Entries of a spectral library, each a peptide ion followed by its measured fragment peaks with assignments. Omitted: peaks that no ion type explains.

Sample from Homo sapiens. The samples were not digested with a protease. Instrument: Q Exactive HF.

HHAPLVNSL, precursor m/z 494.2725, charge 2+
[70.0659,449] <imm. P>
[72.0815,999] <imm. V>
[86.0971,888] <imm. L/I>
[87.0559,293] <imm. N>
[110.0719,416] <imm. H>
[132.1021,325] <y1>
[201.1241,200] <y2-H2O>
[219.1342,561] <y2>
[275.1251,559] <b2>
[315.1660,120] <y3-H2O>
[316.1518,78] <y3-NH3>
[328.1514,435] <b3-H2O>
[346.1625,346] <b3>
[528.3042,81] <y5-NH3>
[556.2988,713] <b5>
[627.3765,75] <a6>
[655.3663,237] <b6>
Match confidence: 99%

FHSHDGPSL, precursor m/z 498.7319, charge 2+
[70.0659,999] <imm. P>
[86.0971,602] <imm. L/I>
[88.0400,48] <imm. D>
[110.0718,512] <imm. H>
[120.0812,317] <imm. F>
[132.1022,188] <y1>
[155.0819,44] <internal GP>
[157.0975,51] <internal PS-CO>
[185.0924,75] <internal PS>
[201.1236,67] <y2-H2O>
[219.1342,45] <y2>
[257.1403,123] <a2>
[285.1348,329] <b2>
[316.1870,118] <y3>
[340.1252,113] <internal SHD>
[389.6677,78] <b7²⁺>
[397.1476,83] <internal SHDG>
[425.1966,69] <y8²⁺>
[477.1837,53] <internal HSHD>
[624.2524,66] <b5>
[681.2713,321] <b6>
[712.3241,137] <y7>
[847.3472,116] <b8-H2O>
[865.3580,96] <b8>
Match confidence: 99%

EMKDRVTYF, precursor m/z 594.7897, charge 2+
[84.0451,102] <imm. E-H2O>
[84.0816,183] <imm. K-NH3>
[102.0558,113] <a1>
[104.0536,96] <imm. M>
[120.0813,446] <imm. F>
[136.0761,956] <imm. Y>
[166.0869,496] <y1>
[233.0958,186] <a2>
[329.1496,327] <y2>
[685.3674,196] <y5>
[741.3731,150] <b6-H2O>
[759.3888,96] <b6>
[800.3963,463] <y6>
[842.4208,605] <b7-H2O>
[860.4326,158] <b7>
[928.4901,999] <y7>
[1005.4871,568] <b8-H2O>
[1023.4929,371] <b8>
[1059.5293,289] <y8>
Match confidence: 99%

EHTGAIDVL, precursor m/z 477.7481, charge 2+
[72.0816,965] <imm. V>
[74.0609,45] <imm. T>
[84.0452,47] <imm. E-H2O>
[86.0972,999] <imm. L/I>
[102.0555,40] <a1>
[132.1023,567] <y1>
[187.1086,50] <internal DV-CO>
[215.1031,22] <internal DV>
[229.1190,41] <internal ID>
[231.1702,67] <y2>
[249.0986,60] <b2-H2O>
[267.1093,110] <b2>
[350.1464,62] <b3-H2O>
[368.1568,56] <b3>
[407.1697,31] <b4-H2O>
[496.2158,125] <b5>
[591.2908,49] <b6-H2O>
[609.3008,42] <b6>
[706.3176,128] <b7-H2O>
[724.3265,218] <b7>
[823.3962,32] <b8>
Match confidence: 99%

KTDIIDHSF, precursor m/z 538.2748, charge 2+
[84.0814,999] <imm. K-NH3>
[86.0970,106] <imm. L/I>
[101.1077,60] <a1>
[110.0718,347] <imm. H>
[120.0812,45] <imm. F>
[166.0864,56] <y1>
[253.1185,86] <y2>
[372.1650,49] <y3-H2O>
[390.1790,63] <y3>
[505.2048,72] <y4>
[618.2883,77] <y5>
[686.3706,115] <b6>
[846.4011,88] <y7>
[947.4469,89] <y8>
Match confidence: 99%